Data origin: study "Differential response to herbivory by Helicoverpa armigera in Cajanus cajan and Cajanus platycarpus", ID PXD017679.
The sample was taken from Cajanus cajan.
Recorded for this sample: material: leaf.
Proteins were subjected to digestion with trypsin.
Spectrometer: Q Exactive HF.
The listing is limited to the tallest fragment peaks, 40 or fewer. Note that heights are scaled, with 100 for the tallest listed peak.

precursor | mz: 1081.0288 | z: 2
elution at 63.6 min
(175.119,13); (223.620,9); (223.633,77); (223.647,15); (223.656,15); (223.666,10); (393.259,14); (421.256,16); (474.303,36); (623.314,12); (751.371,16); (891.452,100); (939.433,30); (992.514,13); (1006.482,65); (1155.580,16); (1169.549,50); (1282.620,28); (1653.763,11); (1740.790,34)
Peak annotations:
| m/z | ion |
|---|---|
| 175.119 | y1+ +R |
| 474.303 | y4+ +SIV |
| 891.452 | y9+ |
| 1006.482 | y10+ +N[Deamidated] |
| 1169.549 | y11+ +Y |
| 1282.620 | y12+ +L |
| 1653.763 | y15+ +DQQ |
| 1740.790 | y16+ +S |
| 939.433 | y17++ +H |
| 421.256 | b4+ |
| 623.314 | b6+ +SD |
| 751.371 | b7+ +Q |
| 992.514 | b9+ +QL |
| 1155.580 | b10+ +Y |
| 393.259 | a4+ |
Assignment: GLLHSDQQLYN[Deamidated]GGSTDSIVR
Estimated confidence: 0.99
Also possible: none
Modifications: deamidation on N11
Formula: C91H145N27O34
Theoretical neutral mass: 2160.0447 Da
Matched intensity: 78%
Bond coverage: 11 of 19
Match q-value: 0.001
From protein: peroxidase (KK1_008660, A0A151TR07)
Location: 205-224
Species: Cajanus cajan
Precursor neutral mass: 2160.043 Da